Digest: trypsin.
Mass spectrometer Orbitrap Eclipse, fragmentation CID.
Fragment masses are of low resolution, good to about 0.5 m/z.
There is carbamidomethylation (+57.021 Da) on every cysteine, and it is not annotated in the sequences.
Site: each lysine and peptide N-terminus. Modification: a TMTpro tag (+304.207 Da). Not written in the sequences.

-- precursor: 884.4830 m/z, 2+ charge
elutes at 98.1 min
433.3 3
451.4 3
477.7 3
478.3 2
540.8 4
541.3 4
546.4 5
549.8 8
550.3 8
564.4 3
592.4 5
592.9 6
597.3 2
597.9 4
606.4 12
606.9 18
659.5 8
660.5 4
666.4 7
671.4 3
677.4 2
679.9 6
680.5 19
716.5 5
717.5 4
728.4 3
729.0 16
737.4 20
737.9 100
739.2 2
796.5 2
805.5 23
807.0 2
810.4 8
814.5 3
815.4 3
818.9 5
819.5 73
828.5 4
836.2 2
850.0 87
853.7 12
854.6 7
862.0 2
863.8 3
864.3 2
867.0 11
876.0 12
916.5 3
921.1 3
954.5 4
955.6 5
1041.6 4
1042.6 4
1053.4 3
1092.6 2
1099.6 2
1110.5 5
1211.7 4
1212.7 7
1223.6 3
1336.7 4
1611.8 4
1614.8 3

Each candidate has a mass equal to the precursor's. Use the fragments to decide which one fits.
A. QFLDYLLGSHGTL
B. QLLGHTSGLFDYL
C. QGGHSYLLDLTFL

Best fit: B

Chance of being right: 99%
Fragment assignments: b11++ 737.4 | b5 853.7 | b9++ 606.4 | b8++ 549.8 | b3 659.5 | b5 13C 854.6 | b4 716.5 | b2 546.4 | b6 954.5 | b9 1211.7 | b7 1041.6 | b3 13C 660.5 | b1 433.3 | y7 814.5 | y7-H2O 796.5